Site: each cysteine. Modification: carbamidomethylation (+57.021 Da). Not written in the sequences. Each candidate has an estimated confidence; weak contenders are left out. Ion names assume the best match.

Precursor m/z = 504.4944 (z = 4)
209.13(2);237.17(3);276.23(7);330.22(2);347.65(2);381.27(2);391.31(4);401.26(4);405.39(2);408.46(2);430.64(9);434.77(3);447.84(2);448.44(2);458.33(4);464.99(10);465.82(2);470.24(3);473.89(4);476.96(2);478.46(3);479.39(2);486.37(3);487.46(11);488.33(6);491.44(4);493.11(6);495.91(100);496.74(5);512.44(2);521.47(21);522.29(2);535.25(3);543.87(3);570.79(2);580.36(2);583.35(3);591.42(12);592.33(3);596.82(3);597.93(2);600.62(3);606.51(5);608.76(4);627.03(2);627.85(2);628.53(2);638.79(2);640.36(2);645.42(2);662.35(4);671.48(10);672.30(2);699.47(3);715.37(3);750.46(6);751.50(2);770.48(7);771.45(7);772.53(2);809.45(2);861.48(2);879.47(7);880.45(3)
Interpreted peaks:
y2 +EK: 276.23
y8²⁺: 464.99
y9²⁺ +I: 521.47
y11²⁺ +NV: 627.85
b9²⁺: 487.46
Proposed peptides:
  TDKEDGDNVILTETAHEK: 99%
Formula: C83H135N23O35; Mass error: -0.3 ppm; Backbone bonds with an ion: 4 of 17; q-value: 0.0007; Residues whose order the peaks leave open: T1-D7, N8-V9, L11-H16, E17-K18

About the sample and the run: The sample was obtained from Magallana gigas. Conditions of this sample: material: gill mitochondria; extract: phosphoprotein-enriched mitochondrial proteins. The peptides come from proteins digested with trypsin. The fragmentation method was CID. Fragment m/z values are accurate only to about 0.5.